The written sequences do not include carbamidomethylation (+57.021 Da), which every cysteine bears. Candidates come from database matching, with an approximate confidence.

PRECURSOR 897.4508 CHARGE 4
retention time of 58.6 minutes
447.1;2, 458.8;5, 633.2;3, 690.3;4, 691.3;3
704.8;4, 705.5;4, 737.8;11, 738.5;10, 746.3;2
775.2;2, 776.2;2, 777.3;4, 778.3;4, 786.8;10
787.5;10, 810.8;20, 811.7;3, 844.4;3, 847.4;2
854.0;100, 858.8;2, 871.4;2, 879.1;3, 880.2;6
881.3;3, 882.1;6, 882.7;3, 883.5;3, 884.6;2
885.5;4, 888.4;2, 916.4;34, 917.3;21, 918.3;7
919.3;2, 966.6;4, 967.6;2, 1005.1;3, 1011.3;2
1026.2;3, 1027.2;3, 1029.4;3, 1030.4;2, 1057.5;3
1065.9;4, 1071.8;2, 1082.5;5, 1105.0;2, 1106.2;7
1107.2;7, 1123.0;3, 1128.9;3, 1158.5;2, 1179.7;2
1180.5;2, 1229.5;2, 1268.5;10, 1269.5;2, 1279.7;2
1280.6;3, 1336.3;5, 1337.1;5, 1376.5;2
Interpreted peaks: 690.3 = y8; 737.8 = b22+++; 738.5 = y15++ or y22+++; 786.8 = b23+++ or b16-H2O++; 810.8 = b24+++; 916.4 = y10; 917.3 = y10 isotope; 1029.4 = y11; 1030.4 = y11 isotope; 1106.2 = b22++; 1158.5 = y12; 1268.5 = y25++; 1279.7 = b25++; 1336.3 = b26++
Likeliest peptide: HEGSVATIGVTDHAQSHLGDVVFAELPEGGTVTAGK (90%)
Mods: none
Calculated monoisotopic mass: 3585.7700 Da
Stretches of unproven order: H1-T11, D12-V22, F23-A24, P27-E28, G29-K36

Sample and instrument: The peptides result from digestion with trypsin. The fragmentation method was CID. Fragment m/z values are accurate only to about 0.5.